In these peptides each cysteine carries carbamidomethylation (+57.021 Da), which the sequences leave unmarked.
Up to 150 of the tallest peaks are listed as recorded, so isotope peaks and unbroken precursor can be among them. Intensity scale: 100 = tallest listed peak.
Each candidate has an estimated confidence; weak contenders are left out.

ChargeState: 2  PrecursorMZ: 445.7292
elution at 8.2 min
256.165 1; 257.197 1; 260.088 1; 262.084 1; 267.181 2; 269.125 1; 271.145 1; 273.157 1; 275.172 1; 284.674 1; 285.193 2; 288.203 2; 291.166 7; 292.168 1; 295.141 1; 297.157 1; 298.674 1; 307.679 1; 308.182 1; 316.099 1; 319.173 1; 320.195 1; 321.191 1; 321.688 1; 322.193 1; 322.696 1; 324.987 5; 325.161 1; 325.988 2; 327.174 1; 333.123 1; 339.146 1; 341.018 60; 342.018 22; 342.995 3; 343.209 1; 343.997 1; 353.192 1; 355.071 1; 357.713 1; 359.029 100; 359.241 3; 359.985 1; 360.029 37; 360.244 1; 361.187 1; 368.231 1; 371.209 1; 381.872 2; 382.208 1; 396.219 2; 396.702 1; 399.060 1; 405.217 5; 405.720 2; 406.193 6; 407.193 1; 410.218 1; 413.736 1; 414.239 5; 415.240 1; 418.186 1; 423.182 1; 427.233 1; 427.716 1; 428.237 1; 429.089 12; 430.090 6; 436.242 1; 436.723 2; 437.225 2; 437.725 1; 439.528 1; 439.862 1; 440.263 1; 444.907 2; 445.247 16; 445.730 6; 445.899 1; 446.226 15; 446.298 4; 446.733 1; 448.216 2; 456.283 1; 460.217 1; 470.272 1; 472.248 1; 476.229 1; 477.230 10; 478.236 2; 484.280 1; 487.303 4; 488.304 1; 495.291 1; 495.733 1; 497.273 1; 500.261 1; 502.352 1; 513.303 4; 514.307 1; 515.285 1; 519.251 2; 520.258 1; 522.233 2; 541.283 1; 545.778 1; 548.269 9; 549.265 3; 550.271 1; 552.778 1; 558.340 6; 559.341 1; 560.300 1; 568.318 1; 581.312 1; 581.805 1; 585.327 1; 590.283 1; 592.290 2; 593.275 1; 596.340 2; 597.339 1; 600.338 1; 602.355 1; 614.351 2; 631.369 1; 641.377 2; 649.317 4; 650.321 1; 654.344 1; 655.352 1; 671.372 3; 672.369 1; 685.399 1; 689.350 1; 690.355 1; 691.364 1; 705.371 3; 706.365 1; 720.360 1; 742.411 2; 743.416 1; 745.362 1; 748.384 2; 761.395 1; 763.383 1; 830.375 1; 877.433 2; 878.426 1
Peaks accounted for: 269.125 = b3-64, 288.203 = y2, 316.099 = b3-17, 321.191 = y6-64^2, 333.123 = b3, 353.192 = y6^2, 359.241 = y3, 360.244 = y3 M+1, 436.723 = precursor-18^2, 437.225 = precursor-18^2 M+1, 437.725 = precursor-18^2 M+2, 445.730 = precursor^2, 470.272 = y4-17, 487.303 = y4, 488.304 = y4 M+1, 558.340 = y5, 559.341 = y5 M+1, 641.377 = y6-64, 705.371 = y6
Call: ANM[Oxidation]AQAIR, good
PTMs: oxidation on M3
Calculated monoisotopic mass: 889.4440 Da
Bonds covered: 5 of 7

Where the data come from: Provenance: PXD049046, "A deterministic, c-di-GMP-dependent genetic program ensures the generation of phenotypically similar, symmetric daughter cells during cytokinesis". Taxonomy: Myxococcus xanthus. Experimental condition: material: cells; treatment: biotin 100 µM and cephalexin 35 µg/ml; time: 4 h; medium: 1% CTT liquid medium; extract: streptavidin enrichment of biotinylated proteins, on-bead tryptic digest. The peptides result from digestion with trypsin. The measurements used Orbitrap Exploris 480 as the mass spectrometer and HCD for fragmentation.